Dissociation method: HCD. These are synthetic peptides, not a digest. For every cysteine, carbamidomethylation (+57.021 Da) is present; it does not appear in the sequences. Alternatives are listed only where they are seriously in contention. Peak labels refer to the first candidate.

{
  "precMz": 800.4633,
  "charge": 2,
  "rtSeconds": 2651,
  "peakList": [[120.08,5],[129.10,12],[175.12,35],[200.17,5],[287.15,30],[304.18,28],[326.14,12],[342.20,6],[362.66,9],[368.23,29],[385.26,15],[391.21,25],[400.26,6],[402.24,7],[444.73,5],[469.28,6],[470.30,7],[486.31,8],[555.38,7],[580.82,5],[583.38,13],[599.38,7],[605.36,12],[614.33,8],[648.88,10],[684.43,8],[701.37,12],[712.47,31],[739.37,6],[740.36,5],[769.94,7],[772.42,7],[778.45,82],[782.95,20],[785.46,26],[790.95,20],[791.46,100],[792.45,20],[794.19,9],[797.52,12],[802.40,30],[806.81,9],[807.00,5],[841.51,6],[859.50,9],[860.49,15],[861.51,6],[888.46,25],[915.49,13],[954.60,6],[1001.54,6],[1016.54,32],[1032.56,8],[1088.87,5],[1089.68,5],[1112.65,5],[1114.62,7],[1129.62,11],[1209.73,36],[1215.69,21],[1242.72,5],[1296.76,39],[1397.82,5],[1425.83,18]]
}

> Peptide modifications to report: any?
No reportable modification.

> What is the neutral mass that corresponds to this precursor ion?
Taking the proton mass 1.00728 off the m/z and then multiplying by 2 gives 1598.912 Da.

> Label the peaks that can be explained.
* 175.12 = y1
* 385.26 = y3
* 486.31 = y4
* 599.38 = y5
* 712.47 = y6
* 841.51 = y7
* 954.60 = y8
* 1112.65 = y10
* 1209.73 = y11
* 605.36 = y11++
* 1296.76 = y12
* 648.88 = y12++
* 304.18 = b2
* 391.21 = b3
* 888.46 = b8
* 444.73 = b8++
* 1001.54 = b9
* 1114.62 = b10
* 1215.69 = b11
* 1425.83 = b13
* 368.23 = y3-NH3
* 469.28 = y4-NH3
* 287.15 = b2-NH3
* 1397.82 = a13
* 791.46 = precursor-H2O++
* 120.08 = Imm-F

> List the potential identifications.
#1 FRSPGTLEILTPLR: 0.99
Probably co-isolated: KLDLLTITSPDNLR (2+, m/z 799.96): y3 402.24, b4 470.30, b5 583.38, b6 684.43, b7 797.52, y7 802.40, y8 915.49, y9 1016.54, y10 1129.62